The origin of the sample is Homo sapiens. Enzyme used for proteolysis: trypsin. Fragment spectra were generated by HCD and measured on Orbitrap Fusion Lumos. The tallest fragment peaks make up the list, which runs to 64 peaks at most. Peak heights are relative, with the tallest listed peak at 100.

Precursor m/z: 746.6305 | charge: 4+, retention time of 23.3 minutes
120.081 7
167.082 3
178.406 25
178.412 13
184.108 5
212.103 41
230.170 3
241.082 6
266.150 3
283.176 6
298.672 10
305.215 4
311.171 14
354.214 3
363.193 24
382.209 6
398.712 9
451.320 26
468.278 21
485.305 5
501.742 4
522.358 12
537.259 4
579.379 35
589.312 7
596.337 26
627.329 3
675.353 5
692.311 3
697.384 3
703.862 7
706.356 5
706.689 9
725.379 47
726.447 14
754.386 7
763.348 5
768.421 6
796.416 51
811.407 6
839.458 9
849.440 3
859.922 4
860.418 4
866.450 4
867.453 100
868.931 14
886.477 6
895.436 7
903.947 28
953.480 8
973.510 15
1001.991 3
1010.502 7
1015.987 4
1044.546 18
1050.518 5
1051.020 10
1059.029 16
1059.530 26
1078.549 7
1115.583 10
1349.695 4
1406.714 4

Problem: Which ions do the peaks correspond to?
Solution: y1 (451.32); y2 (522.36); y3 (579.38); y4 (726.45); y5 (886.48); y6 (973.51); y7 (1044.55); y8 (1115.58); y10 (1349.70); y10^2+ (675.35); y11 (1406.71); y11^2+ (703.86); y12^2+ (754.39); y13^2+ (811.41); y15^2+ (903.95); y16^2+ (953.48); y17^2+ (1010.50); y18^2+ (1059.03); y18^3+ (706.36); b1 (468.28); b2 (596.34); b3 (725.38); b4 (796.42); b5 (867.45); b7 (1078.55); y14-17^2+ (859.92); y15-17^2+ (895.44); y17-17^2+ (1001.99); y18-17^2+ (1050.52); b5-18 (849.44); a3 (697.38); a4 (768.42); a5 (839.46); PN-28 internal (184.11); PN internal (212.10); PNV internal (311.17); APNV internal (382.21); imm F (120.08); whole tag (305.22); y18^3+ M+1 (706.69); y14-17^2+ M+1 (860.42); y18-17^2+ M+1 (1051.02); y18^2+ M+1 (1059.53)

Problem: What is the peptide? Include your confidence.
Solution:
* [TMTpro]-YQEAAPNVANNTGPHAASC[Carbamidomethyl]FGAK[TMTpro] | 0.99